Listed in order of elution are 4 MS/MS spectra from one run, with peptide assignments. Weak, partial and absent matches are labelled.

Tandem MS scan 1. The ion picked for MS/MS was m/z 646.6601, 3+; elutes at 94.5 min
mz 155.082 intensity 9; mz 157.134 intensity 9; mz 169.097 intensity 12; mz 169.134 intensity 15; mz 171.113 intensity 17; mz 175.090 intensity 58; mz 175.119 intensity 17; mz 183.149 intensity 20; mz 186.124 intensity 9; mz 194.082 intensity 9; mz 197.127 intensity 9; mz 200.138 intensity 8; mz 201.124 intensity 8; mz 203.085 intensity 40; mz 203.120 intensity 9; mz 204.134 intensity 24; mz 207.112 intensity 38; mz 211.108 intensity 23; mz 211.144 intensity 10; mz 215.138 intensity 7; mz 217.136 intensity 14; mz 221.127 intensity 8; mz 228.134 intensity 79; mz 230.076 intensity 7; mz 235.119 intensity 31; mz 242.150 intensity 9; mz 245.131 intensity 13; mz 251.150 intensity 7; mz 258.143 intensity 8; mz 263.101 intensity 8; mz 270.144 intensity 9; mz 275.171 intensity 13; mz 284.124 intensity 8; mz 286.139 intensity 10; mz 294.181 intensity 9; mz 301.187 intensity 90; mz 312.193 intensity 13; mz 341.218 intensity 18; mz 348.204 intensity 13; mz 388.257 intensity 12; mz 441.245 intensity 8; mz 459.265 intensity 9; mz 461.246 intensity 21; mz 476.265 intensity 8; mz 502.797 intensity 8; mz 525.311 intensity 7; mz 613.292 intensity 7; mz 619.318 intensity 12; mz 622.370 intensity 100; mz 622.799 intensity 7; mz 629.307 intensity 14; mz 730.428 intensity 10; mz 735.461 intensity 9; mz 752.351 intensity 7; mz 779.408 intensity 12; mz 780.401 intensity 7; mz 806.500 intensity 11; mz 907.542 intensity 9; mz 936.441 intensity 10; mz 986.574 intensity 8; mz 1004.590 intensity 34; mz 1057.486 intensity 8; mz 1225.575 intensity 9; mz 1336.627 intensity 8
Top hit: AMVADTLHDVDGLEGLPGK (prob. 60%); alternatively none of these (prob. 40%)
Identified fragments:
mz 155.082 intensity 9 <unassigned>; mz 157.134 intensity 9 <unassigned>; mz 169.097 intensity 12 <unassigned>; mz 169.134 intensity 15 <unassigned>; mz 171.113 intensity 17 <unassigned>; mz 175.090 intensity 58 <a2>; mz 175.119 intensity 17 <unassigned>; mz 183.149 intensity 20 <unassigned>; mz 186.124 intensity 9 <y2-H2O>; mz 194.082 intensity 9 <unassigned>; mz 197.127 intensity 9 <unassigned>; mz 200.138 intensity 8 <unassigned>; mz 201.124 intensity 8 <unassigned>; mz 203.085 intensity 40 <b2>; mz 203.120 intensity 9 <unassigned>; mz 204.134 intensity 24 <y2>; mz 207.112 intensity 38 <unassigned>; mz 211.108 intensity 23 <unassigned>; mz 211.144 intensity 10 <unassigned>; mz 215.138 intensity 7 <unassigned>; mz 217.136 intensity 14 <unassigned>; mz 221.127 intensity 8 <unassigned>; mz 228.134 intensity 79 <unassigned>; mz 230.076 intensity 7 <unassigned>; mz 235.119 intensity 31 <unassigned>; mz 242.150 intensity 9 <unassigned>; mz 245.131 intensity 13 <unassigned>; mz 251.150 intensity 7 <unassigned>; mz 258.143 intensity 8 <unassigned>; mz 263.101 intensity 8 <unassigned>; mz 270.144 intensity 9 <unassigned>; mz 275.171 intensity 13 <unassigned>; mz 284.124 intensity 8 <unassigned>; mz 286.139 intensity 10 <int. VAD>; mz 294.181 intensity 9 <unassigned>; mz 301.187 intensity 90 <y3>; mz 312.193 intensity 13 <unassigned>; mz 341.218 intensity 18 <unassigned>; mz 348.204 intensity 13 <unassigned>; mz 388.257 intensity 12 <unassigned>; mz 441.245 intensity 8 <unassigned>; mz 459.265 intensity 9 <unassigned>; mz 461.246 intensity 21 <unassigned>; mz 476.265 intensity 8 <unassigned>; mz 502.797 intensity 8 <unassigned>; mz 525.311 intensity 7 <unassigned>; mz 613.292 intensity 7 <unassigned>; mz 619.318 intensity 12 <unassigned>; mz 622.370 intensity 100 <unassigned>; mz 622.799 intensity 7 <unassigned>; mz 629.307 intensity 14 <unassigned>; mz 730.428 intensity 10 <unassigned>; mz 735.461 intensity 9 <unassigned>; mz 752.351 intensity 7 <unassigned>; mz 779.408 intensity 12 <unassigned>; mz 780.401 intensity 7 <unassigned>; mz 806.500 intensity 11 <unassigned>; mz 907.542 intensity 9 <unassigned>; mz 936.441 intensity 10 <unassigned>; mz 986.574 intensity 8 <unassigned>; mz 1004.590 intensity 34 <unassigned>; mz 1057.486 intensity 8 <unassigned>; mz 1225.575 intensity 9 <unassigned>; mz 1336.627 intensity 8 <unassigned>
Looks chimeric with: VQLMFDNSPTAIPHIQK [z=3] - 228.134 (b2), 275.171 (y2), 341.218 (b3), 388.257 (y3), 525.311 (y4), 622.370 (y5), 907.542 (y8), 1004.590 (y9)

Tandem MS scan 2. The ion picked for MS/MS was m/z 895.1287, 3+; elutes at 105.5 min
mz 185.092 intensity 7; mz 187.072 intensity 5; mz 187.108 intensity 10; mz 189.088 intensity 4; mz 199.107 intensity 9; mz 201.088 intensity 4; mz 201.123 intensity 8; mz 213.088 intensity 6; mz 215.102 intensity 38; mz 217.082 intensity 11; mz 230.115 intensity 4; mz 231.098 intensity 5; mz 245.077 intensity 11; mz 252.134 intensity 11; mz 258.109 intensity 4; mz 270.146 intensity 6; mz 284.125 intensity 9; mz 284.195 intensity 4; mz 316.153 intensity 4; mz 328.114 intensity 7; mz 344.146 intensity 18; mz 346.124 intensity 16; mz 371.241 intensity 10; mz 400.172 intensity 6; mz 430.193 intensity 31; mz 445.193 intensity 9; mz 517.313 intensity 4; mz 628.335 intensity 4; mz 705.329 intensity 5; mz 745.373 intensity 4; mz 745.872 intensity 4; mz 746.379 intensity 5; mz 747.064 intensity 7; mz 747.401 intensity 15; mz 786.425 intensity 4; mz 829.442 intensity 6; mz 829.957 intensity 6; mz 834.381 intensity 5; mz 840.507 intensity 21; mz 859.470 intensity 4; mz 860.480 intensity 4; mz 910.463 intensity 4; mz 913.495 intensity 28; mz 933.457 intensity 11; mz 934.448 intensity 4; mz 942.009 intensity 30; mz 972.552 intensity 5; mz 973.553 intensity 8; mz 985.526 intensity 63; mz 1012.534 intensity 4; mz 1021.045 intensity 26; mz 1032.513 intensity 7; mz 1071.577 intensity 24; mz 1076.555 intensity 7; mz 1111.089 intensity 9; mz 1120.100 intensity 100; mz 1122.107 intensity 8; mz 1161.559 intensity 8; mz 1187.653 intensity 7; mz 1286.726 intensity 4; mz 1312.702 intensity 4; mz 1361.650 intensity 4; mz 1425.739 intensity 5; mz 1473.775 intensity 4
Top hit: VDETPTASGPASQIFQVDALREPVR (prob. 90%)
Elemental formula: C116H187N33O40 | Precursor error: +1.1 ppm | From protein: Exopolyphosphatase (ppx, Q1LLC0) | Order not shown by the fragments: V1-D2, P10-D18, A19-E22, P23-R25
Identified fragments:
mz 185.092 intensity 7 <unassigned>; mz 187.072 intensity 5 <int. DA>; mz 187.108 intensity 10 <a2>; mz 189.088 intensity 4 <unassigned>; mz 199.107 intensity 9 <int. TP>; mz 201.088 intensity 4 <unassigned>; mz 201.123 intensity 8 <unassigned>; mz 213.088 intensity 6 <int. ET-H2O>; mz 215.102 intensity 38 <b2>; mz 217.082 intensity 11 <int. DE-CO>; mz 230.115 intensity 4 <unassigned>; mz 231.098 intensity 5 <int. ET>; mz 245.077 intensity 11 <int. DE>; mz 252.134 intensity 11 <int. PTA-H2O>; mz 258.109 intensity 4 <unassigned>; mz 270.146 intensity 6 <int. PTA>; mz 284.125 intensity 9 <unassigned>; mz 284.195 intensity 4 <unassigned>; mz 316.153 intensity 4 <a3>; mz 328.114 intensity 7 <int. DET-H2O>; mz 344.146 intensity 18 <b3>; mz 346.124 intensity 16 <int. DET>; mz 371.241 intensity 10 <y3>; mz 400.172 intensity 6 <unassigned>; mz 430.193 intensity 31 <unassigned>; mz 445.193 intensity 9 <b4>; mz 517.313 intensity 4 <unassigned>; mz 628.335 intensity 4 <unassigned>; mz 705.329 intensity 5 <unassigned>; mz 745.373 intensity 4 <unassigned>; mz 745.872 intensity 4 <unassigned>; mz 746.379 intensity 5 <unassigned>; mz 747.064 intensity 7 <unassigned>; mz 747.401 intensity 15 <unassigned>; mz 786.425 intensity 4 <unassigned>; mz 829.442 intensity 6 <unassigned>; mz 829.957 intensity 6 <unassigned>; mz 834.381 intensity 5 <unassigned>; mz 840.507 intensity 21 <y7>; mz 859.470 intensity 4 <unassigned>; mz 860.480 intensity 4 <unassigned>; mz 910.463 intensity 4 <unassigned>; mz 913.495 intensity 28 <y16++>; mz 933.457 intensity 11 <unassigned>; mz 934.448 intensity 4 <unassigned>; mz 942.009 intensity 30 <y17++>; mz 972.552 intensity 5 <unassigned>; mz 973.553 intensity 8 <unassigned>; mz 985.526 intensity 63 <y18++>; mz 1012.534 intensity 4 <y19-NH3++>; mz 1021.045 intensity 26 <y19++>; mz 1032.513 intensity 7 <unassigned>; mz 1071.577 intensity 24 <y20++>; mz 1076.555 intensity 7 <unassigned>; mz 1111.089 intensity 9 <y21-H2O++>; mz 1120.100 intensity 100 <y21++>; mz 1122.107 intensity 8 <unassigned>; mz 1161.559 intensity 8 <unassigned>; mz 1187.653 intensity 7 <unassigned>; mz 1286.726 intensity 4 <unassigned>; mz 1312.702 intensity 4 <y11-NH3>; mz 1361.650 intensity 4 <unassigned>; mz 1425.739 intensity 5 <unassigned>; mz 1473.775 intensity 4 <unassigned>

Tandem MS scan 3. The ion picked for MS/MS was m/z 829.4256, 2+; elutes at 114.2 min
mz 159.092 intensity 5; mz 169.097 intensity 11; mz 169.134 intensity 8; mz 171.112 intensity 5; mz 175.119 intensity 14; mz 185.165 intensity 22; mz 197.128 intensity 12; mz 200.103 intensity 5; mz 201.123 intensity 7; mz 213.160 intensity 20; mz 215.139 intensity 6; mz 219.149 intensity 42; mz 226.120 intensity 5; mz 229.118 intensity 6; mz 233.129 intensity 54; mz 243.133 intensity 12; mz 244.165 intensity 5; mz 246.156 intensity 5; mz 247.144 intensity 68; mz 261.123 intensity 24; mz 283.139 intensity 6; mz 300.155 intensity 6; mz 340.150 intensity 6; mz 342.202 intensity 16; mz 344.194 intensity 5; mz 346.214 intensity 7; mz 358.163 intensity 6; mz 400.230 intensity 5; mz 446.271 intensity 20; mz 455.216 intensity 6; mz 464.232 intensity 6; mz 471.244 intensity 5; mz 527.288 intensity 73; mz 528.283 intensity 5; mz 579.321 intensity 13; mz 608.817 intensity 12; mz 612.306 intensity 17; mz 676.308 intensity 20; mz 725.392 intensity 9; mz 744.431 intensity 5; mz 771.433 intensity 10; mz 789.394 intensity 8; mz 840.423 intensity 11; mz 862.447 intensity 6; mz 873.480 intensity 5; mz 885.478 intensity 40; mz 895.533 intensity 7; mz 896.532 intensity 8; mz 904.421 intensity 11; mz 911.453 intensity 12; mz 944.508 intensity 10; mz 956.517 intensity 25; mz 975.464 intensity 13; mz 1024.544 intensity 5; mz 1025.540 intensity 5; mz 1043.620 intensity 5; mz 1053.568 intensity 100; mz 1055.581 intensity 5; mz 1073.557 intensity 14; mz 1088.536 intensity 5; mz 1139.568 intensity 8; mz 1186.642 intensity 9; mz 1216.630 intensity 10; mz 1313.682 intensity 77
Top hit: VLELDLADIPDAM(ox)AR (prob. 90%)
Elemental formula: C71H120N18O25S | Precursor error: -1.6 ppm | From protein: UDP-glucose 6-dehydrogenase (ugd, Q1LQG4) | Order not shown by the fragments: V1-L2, L4-D5, P10-D11, A12-M13
Identified fragments:
mz 159.092 intensity 5 <unassigned>; mz 169.097 intensity 11 <unassigned>; mz 169.134 intensity 8 <unassigned>; mz 171.112 intensity 5 <unassigned>; mz 175.119 intensity 14 <y1>; mz 185.165 intensity 22 <a2>; mz 197.128 intensity 12 <unassigned>; mz 200.103 intensity 5 <unassigned>; mz 201.123 intensity 7 <unassigned>; mz 213.160 intensity 20 <b2>; mz 215.139 intensity 6 <unassigned>; mz 219.149 intensity 42 <unassigned>; mz 226.120 intensity 5 <unassigned>; mz 229.118 intensity 6 <unassigned>; mz 233.129 intensity 54 <unassigned>; mz 243.133 intensity 12 <unassigned>; mz 244.165 intensity 5 <unassigned>; mz 246.156 intensity 5 <y2>; mz 247.144 intensity 68 <unassigned>; mz 261.123 intensity 24 <unassigned>; mz 283.139 intensity 6 <unassigned>; mz 300.155 intensity 6 <unassigned>; mz 340.150 intensity 6 <unassigned>; mz 342.202 intensity 16 <b3>; mz 344.194 intensity 5 <unassigned>; mz 346.214 intensity 7 <unassigned>; mz 358.163 intensity 6 <unassigned>; mz 400.230 intensity 5 <y4-CH4SO>; mz 446.271 intensity 20 <unassigned>; mz 455.216 intensity 6 <unassigned>; mz 464.232 intensity 6 <y4>; mz 471.244 intensity 5 <unassigned>; mz 527.288 intensity 73 <unassigned>; mz 528.283 intensity 5 <unassigned>; mz 579.321 intensity 13 <unassigned>; mz 608.817 intensity 12 <unassigned>; mz 612.306 intensity 17 <unassigned>; mz 676.308 intensity 20 <y6>; mz 725.392 intensity 9 <y7-CH4SO>; mz 744.431 intensity 5 <unassigned>; mz 771.433 intensity 10 <unassigned>; mz 789.394 intensity 8 <y7>; mz 840.423 intensity 11 <y8-CH4SO>; mz 862.447 intensity 6 <unassigned>; mz 873.480 intensity 5 <unassigned>; mz 885.478 intensity 40 <unassigned>; mz 895.533 intensity 7 <unassigned>; mz 896.532 intensity 8 <unassigned>; mz 904.421 intensity 11 <y8>; mz 911.453 intensity 12 <unassigned>; mz 944.508 intensity 10 <unassigned>; mz 956.517 intensity 25 <unassigned>; mz 975.464 intensity 13 <y9>; mz 1024.544 intensity 5 <y10-CH4SO>; mz 1025.540 intensity 5 <y10-CH4SO 13C>; mz 1043.620 intensity 5 <unassigned>; mz 1053.568 intensity 100 <unassigned>; mz 1055.581 intensity 5 <unassigned>; mz 1073.557 intensity 14 <unassigned>; mz 1088.536 intensity 5 <y10>; mz 1139.568 intensity 8 <y11-CH4SO>; mz 1186.642 intensity 9 <unassigned>; mz 1216.630 intensity 10 <unassigned>; mz 1313.682 intensity 77 <unassigned>
Looks chimeric with: FVVPYPAGGPLDTVAR [z=2] - 247.144 (b2), 346.214 (b3), 446.271 (y4), 771.433 (y7), 885.478 (y9), 956.517 (y10), 1053.568 (y11), 1216.630 (y12), 1313.682 (y13)

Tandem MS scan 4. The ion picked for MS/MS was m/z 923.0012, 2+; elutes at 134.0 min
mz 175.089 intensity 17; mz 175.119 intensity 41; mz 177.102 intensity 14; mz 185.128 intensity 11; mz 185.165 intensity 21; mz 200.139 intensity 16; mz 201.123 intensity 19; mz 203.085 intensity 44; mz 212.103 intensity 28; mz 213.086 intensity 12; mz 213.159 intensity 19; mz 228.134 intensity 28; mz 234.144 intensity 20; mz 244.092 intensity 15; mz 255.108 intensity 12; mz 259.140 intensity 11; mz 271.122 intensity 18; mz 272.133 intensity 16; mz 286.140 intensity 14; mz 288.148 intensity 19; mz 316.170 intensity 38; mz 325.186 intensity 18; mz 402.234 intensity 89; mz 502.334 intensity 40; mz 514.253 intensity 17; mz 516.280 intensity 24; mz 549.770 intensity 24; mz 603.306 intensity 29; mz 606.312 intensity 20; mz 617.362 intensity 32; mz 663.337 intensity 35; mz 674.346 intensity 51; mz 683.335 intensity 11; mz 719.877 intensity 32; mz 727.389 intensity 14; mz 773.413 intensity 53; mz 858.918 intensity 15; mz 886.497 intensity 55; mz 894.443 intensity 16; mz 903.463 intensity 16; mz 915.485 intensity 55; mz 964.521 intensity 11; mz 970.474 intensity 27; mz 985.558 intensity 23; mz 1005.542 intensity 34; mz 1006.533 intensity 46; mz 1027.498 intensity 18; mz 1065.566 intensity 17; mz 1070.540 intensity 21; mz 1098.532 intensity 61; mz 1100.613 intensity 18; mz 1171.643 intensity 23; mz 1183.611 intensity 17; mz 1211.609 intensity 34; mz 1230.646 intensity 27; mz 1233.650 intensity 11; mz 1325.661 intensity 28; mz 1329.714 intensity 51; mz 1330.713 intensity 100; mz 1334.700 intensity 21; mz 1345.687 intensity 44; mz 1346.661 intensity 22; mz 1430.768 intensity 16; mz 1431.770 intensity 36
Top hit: AMLVTPNLPEASYLLGR (prob. 90%)
Elemental formula: C83H137N21O24S | Precursor error: +0.7 ppm | From protein: hydroxymethylpyrimidine kinase (thiD, Q1LS21) | Order not shown by the fragments: A1-M2, P6-N7, P9-G16
Identified fragments:
mz 175.089 intensity 17 <a2>; mz 175.119 intensity 41 <y1>; mz 177.102 intensity 14 <unassigned>; mz 185.128 intensity 11 <unassigned>; mz 185.165 intensity 21 <unassigned>; mz 200.139 intensity 16 <unassigned>; mz 201.123 intensity 19 <unassigned>; mz 203.085 intensity 44 <b2>; mz 212.103 intensity 28 <unassigned>; mz 213.086 intensity 12 <unassigned>; mz 213.159 intensity 19 <unassigned>; mz 228.134 intensity 28 <unassigned>; mz 234.144 intensity 20 <unassigned>; mz 244.092 intensity 15 <unassigned>; mz 255.108 intensity 12 <unassigned>; mz 259.140 intensity 11 <unassigned>; mz 271.122 intensity 18 <unassigned>; mz 272.133 intensity 16 <unassigned>; mz 286.140 intensity 14 <unassigned>; mz 288.148 intensity 19 <unassigned>; mz 316.170 intensity 38 <b3>; mz 325.186 intensity 18 <unassigned>; mz 402.234 intensity 89 <unassigned>; mz 502.334 intensity 40 <unassigned>; mz 514.253 intensity 17 <unassigned>; mz 516.280 intensity 24 <b5>; mz 549.770 intensity 24 <unassigned>; mz 603.306 intensity 29 <unassigned>; mz 606.312 intensity 20 <unassigned>; mz 617.362 intensity 32 <unassigned>; mz 663.337 intensity 35 <unassigned>; mz 674.346 intensity 51 <unassigned>; mz 683.335 intensity 11 <unassigned>; mz 719.877 intensity 32 <unassigned>; mz 727.389 intensity 14 <b7>; mz 773.413 intensity 53 <unassigned>; mz 858.918 intensity 15 <unassigned>; mz 886.497 intensity 55 <unassigned>; mz 894.443 intensity 16 <unassigned>; mz 903.463 intensity 16 <unassigned>; mz 915.485 intensity 55 <unassigned>; mz 964.521 intensity 11 <unassigned>; mz 970.474 intensity 27 <unassigned>; mz 985.558 intensity 23 <unassigned>; mz 1005.542 intensity 34 <y9>; mz 1006.533 intensity 46 <unassigned>; mz 1027.498 intensity 18 <unassigned>; mz 1065.566 intensity 17 <unassigned>; mz 1070.540 intensity 21 <unassigned>; mz 1098.532 intensity 61 <unassigned>; mz 1100.613 intensity 18 <y10-H2O>; mz 1171.643 intensity 23 <unassigned>; mz 1183.611 intensity 17 <unassigned>; mz 1211.609 intensity 34 <unassigned>; mz 1230.646 intensity 27 <unassigned>; mz 1233.650 intensity 11 <unassigned>; mz 1325.661 intensity 28 <unassigned>; mz 1329.714 intensity 51 <y12>; mz 1330.713 intensity 100 <unassigned>; mz 1334.700 intensity 21 <unassigned>; mz 1345.687 intensity 44 <unassigned>; mz 1346.661 intensity 22 <unassigned>; mz 1430.768 intensity 16 <y13>; mz 1431.770 intensity 36 <unassigned>

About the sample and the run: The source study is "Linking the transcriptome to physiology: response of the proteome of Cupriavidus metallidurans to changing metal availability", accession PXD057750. Sampled organism(s): Cupriavidus metallidurans CH34. Sample conditions: medium: Tris-buffered mineral salt medium with sodium gluconate. The protein sample was treated with trypsin for digestion. Instrument and fragmentation method: Orbitrap Exploris 480, HCD.